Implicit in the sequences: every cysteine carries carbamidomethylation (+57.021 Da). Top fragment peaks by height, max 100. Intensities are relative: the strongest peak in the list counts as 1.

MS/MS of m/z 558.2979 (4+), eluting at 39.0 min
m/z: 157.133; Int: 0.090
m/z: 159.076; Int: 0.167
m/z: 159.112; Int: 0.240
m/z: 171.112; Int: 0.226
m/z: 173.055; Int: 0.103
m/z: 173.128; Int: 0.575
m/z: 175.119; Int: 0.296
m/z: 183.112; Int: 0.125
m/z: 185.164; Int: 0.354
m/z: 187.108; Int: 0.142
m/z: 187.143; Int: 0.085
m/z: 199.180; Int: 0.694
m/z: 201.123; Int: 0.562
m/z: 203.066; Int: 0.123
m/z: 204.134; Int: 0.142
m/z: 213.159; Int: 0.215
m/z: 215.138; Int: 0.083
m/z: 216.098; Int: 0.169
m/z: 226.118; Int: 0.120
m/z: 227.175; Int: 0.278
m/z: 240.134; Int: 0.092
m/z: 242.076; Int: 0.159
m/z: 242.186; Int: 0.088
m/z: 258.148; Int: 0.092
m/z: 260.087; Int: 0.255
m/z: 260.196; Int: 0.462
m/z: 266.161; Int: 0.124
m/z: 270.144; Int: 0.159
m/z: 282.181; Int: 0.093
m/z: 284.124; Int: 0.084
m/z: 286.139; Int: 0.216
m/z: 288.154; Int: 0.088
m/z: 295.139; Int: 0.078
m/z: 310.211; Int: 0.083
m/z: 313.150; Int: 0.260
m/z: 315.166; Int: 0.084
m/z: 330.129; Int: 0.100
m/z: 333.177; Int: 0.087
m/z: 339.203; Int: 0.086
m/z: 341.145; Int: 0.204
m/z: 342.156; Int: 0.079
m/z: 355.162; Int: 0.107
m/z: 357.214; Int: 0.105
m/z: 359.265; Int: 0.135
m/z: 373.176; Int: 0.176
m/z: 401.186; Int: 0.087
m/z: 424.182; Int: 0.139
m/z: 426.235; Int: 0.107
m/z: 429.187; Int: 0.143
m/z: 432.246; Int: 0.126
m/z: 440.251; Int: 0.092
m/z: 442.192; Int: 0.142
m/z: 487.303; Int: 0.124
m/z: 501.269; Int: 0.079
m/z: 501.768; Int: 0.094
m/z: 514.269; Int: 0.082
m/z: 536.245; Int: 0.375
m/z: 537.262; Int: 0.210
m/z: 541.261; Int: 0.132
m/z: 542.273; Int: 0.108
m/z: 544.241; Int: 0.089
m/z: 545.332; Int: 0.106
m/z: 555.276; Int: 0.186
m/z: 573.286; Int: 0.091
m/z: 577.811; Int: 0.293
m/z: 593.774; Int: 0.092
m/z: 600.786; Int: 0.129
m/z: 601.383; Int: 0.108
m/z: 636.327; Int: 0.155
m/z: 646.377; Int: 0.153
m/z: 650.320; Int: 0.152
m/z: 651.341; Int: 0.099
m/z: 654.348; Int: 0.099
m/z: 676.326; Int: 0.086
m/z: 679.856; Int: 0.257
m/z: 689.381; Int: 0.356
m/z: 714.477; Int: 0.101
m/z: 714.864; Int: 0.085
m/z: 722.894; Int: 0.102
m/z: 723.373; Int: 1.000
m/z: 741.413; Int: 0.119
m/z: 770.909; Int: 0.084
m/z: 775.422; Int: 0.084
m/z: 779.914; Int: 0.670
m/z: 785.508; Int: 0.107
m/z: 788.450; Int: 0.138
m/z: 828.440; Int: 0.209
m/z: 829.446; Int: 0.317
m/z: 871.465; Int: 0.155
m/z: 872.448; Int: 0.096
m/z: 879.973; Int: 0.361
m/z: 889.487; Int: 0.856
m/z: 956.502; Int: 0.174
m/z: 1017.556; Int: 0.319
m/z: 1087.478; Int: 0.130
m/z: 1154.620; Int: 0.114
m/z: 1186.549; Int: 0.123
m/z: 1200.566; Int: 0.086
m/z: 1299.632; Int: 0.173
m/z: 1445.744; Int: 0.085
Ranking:
  IGDSVTVISGFHKNETGEVLK (confidence 0.99)
Error: -0.7 ppm | Share of listed intensity explained: 37% | Bond coverage: 16 of 20 | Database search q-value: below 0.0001 | Source protein: Large ribosomal subunit protein uL24c (rpl24, A0T0J0) | Residues: 11-31 | Order not shown by the fragments: I1-G2, K13-N14, G17-E18, L20-K21
Peak labels: 171.112 is b2, 242.076 is int. GDS-H2O, 242.186 is y2-H2O, 258.148 is a3, 260.087 is int. GDS, 260.196 is y2, 270.144 is int. SVT-H2O, 286.139 is b3, 288.154 is int. SVT, 342.156 is int. GFH, 355.162 is b4-H2O, 357.214 is int. VISG, 359.265 is y3, 373.176 is b4, 429.187 is int. SGFH, 545.332 is y5, 555.276 is b6-H2O, 573.286 is b6, 577.811 is y10^2, 646.377 is y6, 651.341 is y11^2, 654.348 is b7-H2O, 679.856 is y12^2, 714.864 is y13-NH3^2, 723.373 is y13^2, 770.909 is y14-H2O^2, 775.422 is y7, 779.914 is y14^2, 829.446 is y15^2, 879.973 is y16^2, 1017.556 is y9, 1154.620 is y10, 1445.744 is y13

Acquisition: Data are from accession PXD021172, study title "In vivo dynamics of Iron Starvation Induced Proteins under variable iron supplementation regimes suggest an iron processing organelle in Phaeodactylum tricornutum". Sample origin: Phaeodactylum tricornutum. Conditions of this sample: material: cells. The protease used was trypsin. Acquired on Q Exactive Plus.